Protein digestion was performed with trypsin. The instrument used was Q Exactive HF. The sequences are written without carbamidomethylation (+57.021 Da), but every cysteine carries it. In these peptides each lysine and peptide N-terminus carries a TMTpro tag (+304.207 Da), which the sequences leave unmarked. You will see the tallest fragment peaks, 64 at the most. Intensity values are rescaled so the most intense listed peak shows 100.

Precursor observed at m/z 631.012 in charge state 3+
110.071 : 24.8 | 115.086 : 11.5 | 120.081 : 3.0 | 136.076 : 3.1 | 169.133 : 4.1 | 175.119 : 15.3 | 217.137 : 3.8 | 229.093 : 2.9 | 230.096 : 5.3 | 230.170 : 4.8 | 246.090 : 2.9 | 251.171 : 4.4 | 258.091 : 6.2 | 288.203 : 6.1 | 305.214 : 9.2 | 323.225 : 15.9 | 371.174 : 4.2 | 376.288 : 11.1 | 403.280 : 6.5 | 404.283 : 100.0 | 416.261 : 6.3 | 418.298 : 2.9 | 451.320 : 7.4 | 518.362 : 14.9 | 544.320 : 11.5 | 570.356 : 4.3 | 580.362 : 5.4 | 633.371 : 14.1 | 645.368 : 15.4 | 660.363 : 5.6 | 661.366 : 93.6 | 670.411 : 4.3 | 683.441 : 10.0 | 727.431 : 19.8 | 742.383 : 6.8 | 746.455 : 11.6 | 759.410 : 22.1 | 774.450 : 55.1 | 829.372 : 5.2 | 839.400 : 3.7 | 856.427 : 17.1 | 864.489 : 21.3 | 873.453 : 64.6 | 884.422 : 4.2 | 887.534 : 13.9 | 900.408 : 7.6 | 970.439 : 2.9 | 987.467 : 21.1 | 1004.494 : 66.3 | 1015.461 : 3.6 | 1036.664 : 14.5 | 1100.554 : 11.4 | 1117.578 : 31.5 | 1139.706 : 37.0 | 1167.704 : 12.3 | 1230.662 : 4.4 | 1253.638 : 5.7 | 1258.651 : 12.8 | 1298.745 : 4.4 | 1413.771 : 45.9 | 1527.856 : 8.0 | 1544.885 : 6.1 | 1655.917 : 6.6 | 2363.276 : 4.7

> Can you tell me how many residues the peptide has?
A total of 13 residues.

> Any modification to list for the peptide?
No reportable modification.

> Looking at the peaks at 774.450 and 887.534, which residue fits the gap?
The spacing comes out at 113.084. That corresponds to leucine or isoleucine (L/I), residue mass 113.084.

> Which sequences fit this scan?
VPCILMNNTQQLR, probability 0.99

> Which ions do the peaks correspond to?
mz,ion
175.12,y1
229.09,NN internal
230.10,PC-28 internal
246.09,MN internal
258.09,PC internal
288.20,y2
305.21,cleaved tag
371.17,PCI internal
376.29,a1
404.28,b1
416.26,y3
544.32,y4
633.37,a3
645.37,y5
661.37,b3
742.38,y6-17
746.46,a4
759.41,y6
774.45,b4
856.43,y7-17
873.45,y7
887.53,b5
987.47,y8-17
1004.49,y8
1100.55,y9-17
1117.58,y9
1230.66,y10

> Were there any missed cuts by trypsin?
None present.

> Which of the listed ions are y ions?
y1, y2, y3, y4, y5, y6, y7, y8, y9 and y10.